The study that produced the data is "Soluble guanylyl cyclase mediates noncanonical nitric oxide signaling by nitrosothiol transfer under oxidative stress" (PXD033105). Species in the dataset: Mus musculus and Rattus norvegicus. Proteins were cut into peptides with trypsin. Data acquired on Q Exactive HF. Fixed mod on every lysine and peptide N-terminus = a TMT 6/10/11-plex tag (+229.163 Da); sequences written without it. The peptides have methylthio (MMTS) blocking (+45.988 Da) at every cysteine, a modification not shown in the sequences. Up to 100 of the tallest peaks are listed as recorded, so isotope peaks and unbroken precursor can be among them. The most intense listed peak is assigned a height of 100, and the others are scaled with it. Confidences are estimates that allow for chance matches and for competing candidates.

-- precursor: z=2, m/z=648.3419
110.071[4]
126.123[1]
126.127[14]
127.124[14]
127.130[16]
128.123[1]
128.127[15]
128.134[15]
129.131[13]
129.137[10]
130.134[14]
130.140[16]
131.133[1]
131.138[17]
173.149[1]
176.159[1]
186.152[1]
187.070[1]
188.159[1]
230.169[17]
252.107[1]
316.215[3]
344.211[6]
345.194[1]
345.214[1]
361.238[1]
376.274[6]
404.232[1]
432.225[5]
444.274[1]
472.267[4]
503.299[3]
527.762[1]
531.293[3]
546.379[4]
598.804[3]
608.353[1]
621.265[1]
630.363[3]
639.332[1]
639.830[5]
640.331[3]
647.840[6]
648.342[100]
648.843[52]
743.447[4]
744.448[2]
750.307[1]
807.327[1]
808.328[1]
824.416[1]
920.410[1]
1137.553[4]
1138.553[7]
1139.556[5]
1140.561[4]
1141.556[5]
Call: NQCEGIK
Reliability: secure
Formula: C48[13C]8H96N12[15N]2O16S2
Theoretical neutral mass: 1294.6779 Da
Precursor mass error: -6.7 ppm
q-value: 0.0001
Order taken from the database: none
Peak labels:
m/z 126.123: reporter
m/z 126.127: reporter
m/z 127.124: reporter
m/z 127.130: reporter
m/z 128.123: reporter
m/z 128.127: reporter
m/z 128.134: reporter
m/z 129.131: reporter
m/z 129.137: reporter
m/z 130.134: reporter
m/z 130.140: reporter
m/z 131.133: reporter
m/z 131.138: reporter
m/z 230.169: cleaved tag
m/z 316.215: a1
m/z 344.211: b1
m/z 345.214: b1 13C
m/z 376.274: y1
m/z 444.274: a2
m/z 472.267: b2
m/z 546.379: y3
m/z 621.265: b3
m/z 639.332: prec-H2O 2+
m/z 639.830: prec-NH3 2+
m/z 640.331: prec-NH3 2+ 13C
m/z 648.342: prec 2+
m/z 648.843: prec 2+ 13C
m/z 750.307: b4
m/z 807.327: b5
m/z 808.328: b5 13C
m/z 824.416: y5
m/z 920.410: b6